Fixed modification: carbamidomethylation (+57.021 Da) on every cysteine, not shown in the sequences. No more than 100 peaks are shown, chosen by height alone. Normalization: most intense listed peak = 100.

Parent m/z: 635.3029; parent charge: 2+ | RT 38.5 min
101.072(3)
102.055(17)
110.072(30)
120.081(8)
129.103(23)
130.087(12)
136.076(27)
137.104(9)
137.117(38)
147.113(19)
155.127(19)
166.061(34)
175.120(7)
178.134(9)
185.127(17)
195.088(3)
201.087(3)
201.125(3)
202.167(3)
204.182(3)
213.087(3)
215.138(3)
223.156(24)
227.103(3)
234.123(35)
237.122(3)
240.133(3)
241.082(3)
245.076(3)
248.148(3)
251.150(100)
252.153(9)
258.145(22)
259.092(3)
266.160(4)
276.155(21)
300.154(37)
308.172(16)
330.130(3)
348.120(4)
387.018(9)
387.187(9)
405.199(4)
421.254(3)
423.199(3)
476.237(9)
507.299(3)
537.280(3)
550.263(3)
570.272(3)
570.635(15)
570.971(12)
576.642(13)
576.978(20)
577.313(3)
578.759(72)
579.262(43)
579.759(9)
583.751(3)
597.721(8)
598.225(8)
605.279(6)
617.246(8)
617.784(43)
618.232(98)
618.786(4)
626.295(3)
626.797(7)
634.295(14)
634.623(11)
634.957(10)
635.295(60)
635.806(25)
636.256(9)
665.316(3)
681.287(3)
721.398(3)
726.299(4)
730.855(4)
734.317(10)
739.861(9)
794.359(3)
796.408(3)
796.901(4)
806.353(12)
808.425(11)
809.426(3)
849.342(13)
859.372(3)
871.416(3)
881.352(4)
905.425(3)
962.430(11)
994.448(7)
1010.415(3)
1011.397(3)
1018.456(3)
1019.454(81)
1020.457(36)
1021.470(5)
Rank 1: LHGLDEEAEQ[Deamidated]K
How sure: 99%
Alternatives: none
Molecular formula: C53H84N14O22
Precursor error: +2.2 ppm
Matched intensity: 45%
Bonds covered: 10 of 10
Taxon: Homo sapiens
Measured neutral mass: 1268.591 Da
Assigned peaks: 102.055: imm E; 110.072: imm H; 129.103: y1-H2O+; 130.087: y1-NH3+; 147.113: y1+; 223.156: a2+; 251.150: b2+; 252.153: b2+ M+1; 258.145: y2-H2O+; 276.155: y2+; 308.172: b3+; 330.130: int(EEA); 387.187: y3-H2O+; 405.199: y3+; 421.254: b4+; 423.199: int(HGLD); 476.237: y4+; 578.759: y10++; 579.262: y10++ M+1; 579.759: y10++ M+2; 605.279: y5+; 626.295: p-H2O++; 665.316: b6+; 734.317: y6+; 794.359: b7+; 849.342: y7+; 962.430: y8+; 994.448: b9+; 1019.454: y9+; 1020.457: y9+ M+1; 1021.470: y9+ M+2

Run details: Species: Homo sapiens. Sample details: material: formalin-fixed paraffin-embedded tumor tissue; clinical group: diffuse large B-cell lymphoma; mixed: patient tumor and super-SILAC cell line standard; extract: tryptic peptides, strong anion exchange fractionation. Digestion was done with trypsin. MS2 fragmentation method: HCD.